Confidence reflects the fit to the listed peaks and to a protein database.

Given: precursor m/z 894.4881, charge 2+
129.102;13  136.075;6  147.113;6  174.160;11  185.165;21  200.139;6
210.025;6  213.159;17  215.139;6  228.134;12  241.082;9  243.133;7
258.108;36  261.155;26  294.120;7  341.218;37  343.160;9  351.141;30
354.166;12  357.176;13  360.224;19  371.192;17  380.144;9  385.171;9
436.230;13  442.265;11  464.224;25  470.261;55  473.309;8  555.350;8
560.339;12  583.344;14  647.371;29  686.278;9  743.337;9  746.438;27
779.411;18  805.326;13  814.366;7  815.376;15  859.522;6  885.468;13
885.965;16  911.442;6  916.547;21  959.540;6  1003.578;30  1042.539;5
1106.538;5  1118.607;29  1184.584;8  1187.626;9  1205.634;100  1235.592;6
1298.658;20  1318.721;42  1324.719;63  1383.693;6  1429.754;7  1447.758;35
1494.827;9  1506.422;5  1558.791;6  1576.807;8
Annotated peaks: 147.11: y1 +K; 261.16: y2 +N; 360.22: y3 +V; 473.31: y4 +L; 560.34: y5 +S; 647.37: y6 +S; 746.44: y7 +V; 859.52: y8 +I; 916.55: y9 +G; 1003.58: y10 +S; 1118.61: y11 +D; 1205.63: y12 +S; 1318.72: y13 +I; 1447.76: y14 +E; 213.16: b2 +IV; 341.22: b3 +Q; 470.26: b4 +E; 583.34: b5 +I; 1042.54: b10; 129.10: y1-H2O; 1187.63: y12-H2O; 1429.75: y14-H2O; 1558.79: y15-NH3; 779.41: y15-H2O++; 911.44: b9-H2O; 185.17: a2; 442.27: a4; 555.35: a5; 200.14: internal-VQ-CO; 215.14: internal-EI-CO; 228.13: internal-VQ; 243.13: internal-EI; 258.11: internal-QE; 357.18: internal-VQE; 371.19: internal-QEI
Top hit: IVQEISDSGIVSSLVNK
How sure: 99%
Modified residues: none; Elemental formula: C77H134N20O28; Precursor error: -3.4 ppm; Matched intensity: 66%; Cleavages seen: 15 of 16; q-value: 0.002; Source protein: Opaque-phase-specific protein OP4 (CPAR2_801850, G8BBX0); Location: 212-228; Species: Candida parapsilosis; Neutral mass: 1786.962 Da; Stretches of unproven order: I1-V2

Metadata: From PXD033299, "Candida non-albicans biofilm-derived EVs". The biological source of the sample is Lodderomyces parapsilosis CDC317. EVs isolated by ultrafiltration and ultracentrifugation, lysed in SDS, TCA-precipitated, SP3 bead digestion with Trypsin/Lys-C after DTT/iodoacetamide; nanoLC C18 (UltiMate 3000) with Q Exactive, data-dependent top-8. The sample: strain: CDC 317 (ATCC MYA-4646); material: biofilm-derived extracellular vesicles; medium: RPMI 1640; time: 48 h biofilm; setting: biofilm in roller bottles, 37 °C. The proteins had been digested by trypsin. Which instrument? Q Exactive.